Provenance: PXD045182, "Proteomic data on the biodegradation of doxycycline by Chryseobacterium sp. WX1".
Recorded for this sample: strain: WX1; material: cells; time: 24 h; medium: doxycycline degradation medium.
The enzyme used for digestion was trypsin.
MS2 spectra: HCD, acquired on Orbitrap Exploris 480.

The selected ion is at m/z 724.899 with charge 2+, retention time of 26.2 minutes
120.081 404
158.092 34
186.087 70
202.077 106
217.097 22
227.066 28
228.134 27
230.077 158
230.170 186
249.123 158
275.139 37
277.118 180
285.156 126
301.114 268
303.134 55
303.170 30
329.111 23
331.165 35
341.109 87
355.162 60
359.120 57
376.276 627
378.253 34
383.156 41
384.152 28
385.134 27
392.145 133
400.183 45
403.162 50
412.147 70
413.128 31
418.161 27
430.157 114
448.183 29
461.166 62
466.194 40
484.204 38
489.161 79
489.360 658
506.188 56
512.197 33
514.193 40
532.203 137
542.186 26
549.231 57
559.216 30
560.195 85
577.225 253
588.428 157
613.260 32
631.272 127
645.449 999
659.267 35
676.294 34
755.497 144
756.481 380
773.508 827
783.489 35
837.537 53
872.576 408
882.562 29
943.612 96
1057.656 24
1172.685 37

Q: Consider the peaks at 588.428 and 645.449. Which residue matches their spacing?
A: With a residue mass of 57.021, glycine (G) matches the gap of 57.021.

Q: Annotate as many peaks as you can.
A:
376.276 → y1 +K[TMT6plex]
489.360 → y2 +I
588.428 → y3 +V
645.449 → y4 +G
773.508 → y5 +Q
872.576 → y6 +V
943.612 → y7 +A
1057.656 → y8 +N
1172.685 → y9 +D
277.118 → b2 +FE
392.145 → b3 +D
506.188 → b4 +N
577.225 → b5 +A
676.294 → b6 +V
756.481 → y5-NH3
489.161 → b4-NH3
559.216 → b5-H2O
560.195 → b5-NH3
659.267 → b6-NH3
249.123 → a2
549.231 → a5
158.092 → NA-CO internal
186.087 → NA internal
228.134 → VQ internal
230.077 → DN internal
285.156 → NAV internal
301.114 → DNA internal
341.109 → EDN-H2O internal
359.120 → EDN internal
400.183 → DNAV internal
430.157 → EDNA internal
120.081 → F immonium
230.170 → intact tag

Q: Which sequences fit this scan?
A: FEDNAVQGVIK[TMT6plex] - 99%